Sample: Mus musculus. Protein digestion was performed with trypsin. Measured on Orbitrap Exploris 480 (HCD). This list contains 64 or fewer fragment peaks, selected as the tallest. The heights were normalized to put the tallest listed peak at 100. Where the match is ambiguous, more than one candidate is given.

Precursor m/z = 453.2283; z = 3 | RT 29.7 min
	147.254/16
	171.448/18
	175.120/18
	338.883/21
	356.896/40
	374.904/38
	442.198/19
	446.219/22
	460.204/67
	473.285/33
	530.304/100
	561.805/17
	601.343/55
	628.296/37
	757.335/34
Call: KDSEPAEAGGIQR, 99%
Modified residues: none
Formula: C55H92N18O22
Matched intensity: 68%
Protein match: Sorting nexin-9 (Snx9, Q91VH2)
Location: 179-191
Precursor neutral mass: 1356.663 Da
Cleavage: one end was not made by the enzyme
Stretches of unproven order: K1-E4, P5-A6, G10-Q12
Ions assigned: 530.30 (y5), 460.20 (b4), 601.34 (y6), 628.30 (b6), 757.34 (b7), 473.29 (y4), 442.20 (b4-18), 175.12 (y1)